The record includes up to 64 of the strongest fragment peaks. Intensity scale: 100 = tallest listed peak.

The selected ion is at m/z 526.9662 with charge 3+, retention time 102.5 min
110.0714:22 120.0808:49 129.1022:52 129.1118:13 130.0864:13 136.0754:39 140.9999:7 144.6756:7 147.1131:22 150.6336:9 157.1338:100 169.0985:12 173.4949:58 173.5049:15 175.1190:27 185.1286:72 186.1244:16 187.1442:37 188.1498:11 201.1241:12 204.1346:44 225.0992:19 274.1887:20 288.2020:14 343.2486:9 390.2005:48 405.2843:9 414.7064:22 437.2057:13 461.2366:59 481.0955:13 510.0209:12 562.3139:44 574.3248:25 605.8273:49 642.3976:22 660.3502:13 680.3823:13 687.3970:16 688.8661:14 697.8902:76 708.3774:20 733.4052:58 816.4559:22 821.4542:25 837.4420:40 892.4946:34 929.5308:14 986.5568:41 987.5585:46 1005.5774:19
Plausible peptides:
1) LAAISHGLELLAGEGK (very high)
Mods: none
Formula: C70H119N19O22
Backbone bonds with an ion: 13 of 15
Source protein: EvC complex member EVC (EVC, P57679)
Position in protein: 397-412
Measured neutral mass: 1577.877 Da
Order taken from the database: A3-I4, G13-E14
Peak annotations: 147.1131: y1+ +K, 204.1346: y2+ +G, 390.2005: y4+ +GE, 461.2366: y5+ +A, 574.3248: y6+ +L, 687.3970: y7+ +L, 816.4559: y8+ +E, 929.5308: y9+ +L, 986.5568: y10+ +G, 562.3139: y11++ +H, 605.8273: y12++ +S, 697.8902: y14++ +AI, 733.4052: y15++ +A, 185.1286: b2+ +LA, 892.4946: b9+, 1005.5774: b10+ +L, 129.1022: y1-H2O+, 130.0864: y1-NH3+, 186.1244: y2-H2O+, 987.5585: b10-H2O+, 157.1338: a2+, 201.1241: int IS, 225.0992: int SH, 110.0714: H immonium

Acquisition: The sample was sourced from Homo sapiens. Sample conditions: material: immortalized podocytes, streptavidin pulldown; treatment: BioID bait Rac1; genotype: nucleotide-free mutant. The proteins underwent trypsin digestion. Source instrument: Orbitrap Fusion.